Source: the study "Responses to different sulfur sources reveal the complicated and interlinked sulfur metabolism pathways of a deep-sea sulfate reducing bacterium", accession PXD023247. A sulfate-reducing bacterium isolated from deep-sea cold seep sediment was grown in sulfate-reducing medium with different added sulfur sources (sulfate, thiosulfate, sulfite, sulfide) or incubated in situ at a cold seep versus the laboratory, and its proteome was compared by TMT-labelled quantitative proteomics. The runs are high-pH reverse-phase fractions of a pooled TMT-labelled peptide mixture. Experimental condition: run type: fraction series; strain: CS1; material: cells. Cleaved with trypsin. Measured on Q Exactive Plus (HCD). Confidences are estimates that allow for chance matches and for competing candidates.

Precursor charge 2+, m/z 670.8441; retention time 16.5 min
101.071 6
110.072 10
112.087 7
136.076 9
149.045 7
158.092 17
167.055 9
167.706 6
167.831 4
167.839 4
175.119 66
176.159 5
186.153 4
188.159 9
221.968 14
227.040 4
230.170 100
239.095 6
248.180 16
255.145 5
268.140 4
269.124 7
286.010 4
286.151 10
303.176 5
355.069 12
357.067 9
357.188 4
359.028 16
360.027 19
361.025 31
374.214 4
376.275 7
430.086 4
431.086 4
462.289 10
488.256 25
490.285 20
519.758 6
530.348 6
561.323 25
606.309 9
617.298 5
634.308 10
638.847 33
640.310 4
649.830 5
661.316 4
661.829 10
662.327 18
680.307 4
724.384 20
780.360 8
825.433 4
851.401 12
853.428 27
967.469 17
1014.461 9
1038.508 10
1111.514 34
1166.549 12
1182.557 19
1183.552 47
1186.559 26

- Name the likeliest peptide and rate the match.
  1. (tmt)-PYAYENAQR (0.99)

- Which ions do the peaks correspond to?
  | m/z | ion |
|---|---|
| 101.071 | Imm-Q |
| 112.087 | Imm-R-17 |
| 136.076 | Imm-Y |
| 158.092 | y1-17 |
| 175.119 | y1 |
| 230.170 | tag ion |
| 286.151 | y2-17 |
| 303.176 | y2 |
| 357.188 | y3-17 |
| 374.214 | y3 |
| 462.289 | a2 |
| 488.256 | y4 |
| 490.285 | b2 |
| 561.323 | b3 |
| 617.298 | y5 |
| 662.327 | prec-17^2 |
| 724.384 | b4 |
| 780.360 | y6 |
| 825.433 | a5 |
| 851.401 | y7 |
| 853.428 | b5 |
| 967.469 | b6 |
| 1014.461 | y8 |
| 1038.508 | b7 |

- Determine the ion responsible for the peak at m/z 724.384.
  Ion b4 is the peak at m/z 724.384: the first 4 residues (PYAY), charge 1+.

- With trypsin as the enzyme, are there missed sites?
  No missed sites.

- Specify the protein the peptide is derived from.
  Glycine betaine ABC transporter substrate-binding protein (E8L03_18635, A0ABX6NLA8), residues 288 to 296 (not unique: other genes encoding it, 1).

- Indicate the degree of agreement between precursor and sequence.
  That is an error of +1.0 ppm, since the calculated m/z is 670.8435.